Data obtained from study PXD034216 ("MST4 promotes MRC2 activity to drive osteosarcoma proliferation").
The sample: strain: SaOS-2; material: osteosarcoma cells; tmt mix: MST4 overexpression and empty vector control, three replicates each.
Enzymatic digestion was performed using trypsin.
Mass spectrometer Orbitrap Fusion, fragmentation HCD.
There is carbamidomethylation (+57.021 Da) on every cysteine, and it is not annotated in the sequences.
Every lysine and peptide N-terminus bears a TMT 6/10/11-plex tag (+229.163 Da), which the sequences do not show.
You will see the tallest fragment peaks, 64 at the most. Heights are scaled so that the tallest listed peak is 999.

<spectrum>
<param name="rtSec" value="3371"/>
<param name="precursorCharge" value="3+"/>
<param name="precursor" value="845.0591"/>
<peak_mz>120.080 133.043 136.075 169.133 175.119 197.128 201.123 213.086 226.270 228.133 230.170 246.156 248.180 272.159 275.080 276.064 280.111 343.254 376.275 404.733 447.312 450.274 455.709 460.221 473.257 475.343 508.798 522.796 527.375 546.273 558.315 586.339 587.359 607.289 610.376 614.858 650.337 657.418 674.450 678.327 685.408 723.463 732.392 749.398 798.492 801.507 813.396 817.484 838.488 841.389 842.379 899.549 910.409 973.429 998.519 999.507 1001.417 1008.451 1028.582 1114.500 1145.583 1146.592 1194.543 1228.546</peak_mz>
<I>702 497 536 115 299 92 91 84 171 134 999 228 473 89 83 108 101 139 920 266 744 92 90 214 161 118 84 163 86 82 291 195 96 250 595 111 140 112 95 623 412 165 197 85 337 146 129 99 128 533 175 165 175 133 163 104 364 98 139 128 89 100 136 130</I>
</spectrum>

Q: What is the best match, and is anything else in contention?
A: DDFAYCLNCFCDLYAK (confidence 99%)

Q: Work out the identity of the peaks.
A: {"Imm-F": 120.080, "Imm-C(cam)": 133.043, "Imm-Y": 136.075, "internal LN": 228.133, "whole tag": 230.170, "internal NC": 275.080, "internal CD": 276.064, "y1": 376.275, "y2": 447.312, "b2": 460.221, "b3": 607.289, "y3": 610.376, "a4": 650.337, "b4": 678.327, "y4": 723.463, "a5": 813.396, "y5": 838.488, "b5": 841.389, "a6": 973.429, "y6": 998.519, "b6": 1001.417, "b7": 1114.500, "y7": 1145.583, "y7 isotope": 1146.592, "b8": 1228.546}

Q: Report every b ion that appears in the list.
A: b2, b3, b4, b5, b6, b7 and b8.

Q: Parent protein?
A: Four and a half LIM domains protein 2 (FHL2, Q14192), residues 204 to 219.

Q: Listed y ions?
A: y1, y2, y3, y4, y5, y6 and y7.